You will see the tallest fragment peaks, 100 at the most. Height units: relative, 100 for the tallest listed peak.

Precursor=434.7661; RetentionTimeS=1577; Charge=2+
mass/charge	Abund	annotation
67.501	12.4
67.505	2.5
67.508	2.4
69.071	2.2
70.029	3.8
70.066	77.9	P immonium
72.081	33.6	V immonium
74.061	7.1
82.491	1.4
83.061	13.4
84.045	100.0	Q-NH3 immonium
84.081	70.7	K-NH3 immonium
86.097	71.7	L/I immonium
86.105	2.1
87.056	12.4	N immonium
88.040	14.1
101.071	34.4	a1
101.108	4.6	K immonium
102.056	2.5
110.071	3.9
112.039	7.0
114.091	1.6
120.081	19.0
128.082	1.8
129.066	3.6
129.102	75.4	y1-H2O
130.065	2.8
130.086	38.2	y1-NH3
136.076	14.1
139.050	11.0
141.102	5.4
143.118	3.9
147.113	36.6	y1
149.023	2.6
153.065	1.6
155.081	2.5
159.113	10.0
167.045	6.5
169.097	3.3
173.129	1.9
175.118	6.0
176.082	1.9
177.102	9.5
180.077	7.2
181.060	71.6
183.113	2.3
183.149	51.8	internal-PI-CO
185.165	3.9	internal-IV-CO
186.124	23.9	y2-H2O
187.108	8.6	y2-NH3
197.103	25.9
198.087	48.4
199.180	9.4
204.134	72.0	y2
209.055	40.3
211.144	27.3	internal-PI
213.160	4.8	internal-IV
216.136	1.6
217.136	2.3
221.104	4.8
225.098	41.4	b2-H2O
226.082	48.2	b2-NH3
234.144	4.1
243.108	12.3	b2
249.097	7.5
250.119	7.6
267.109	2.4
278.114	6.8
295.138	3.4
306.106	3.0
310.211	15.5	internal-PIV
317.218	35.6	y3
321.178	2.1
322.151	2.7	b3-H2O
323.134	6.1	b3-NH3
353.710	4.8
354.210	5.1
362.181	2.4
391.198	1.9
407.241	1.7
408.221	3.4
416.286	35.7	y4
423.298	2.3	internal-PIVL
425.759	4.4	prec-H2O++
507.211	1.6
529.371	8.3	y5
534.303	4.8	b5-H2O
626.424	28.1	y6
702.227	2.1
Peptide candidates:
1. QNPIVLGK [high]
Theoretical neutral mass: 867.5178 Da; Precursor error: -0.2 ppm; Intensity explained: 68%; Cleavages seen: 6 of 7; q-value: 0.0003; Protein: 2-isopropylmalate synthase (leuA, A0A0B6AII9); Residues: 322-329; Taxon: Priestia megaterium; Observed mass: 867.518 Da

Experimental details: Sample origin: Priestia megaterium NBRC 15308 = ATCC 14581. Sample conditions: strain: NBRC 15308 (ATCC 14581). enzyme=trypsin. The spectra were recorded on Q Exactive.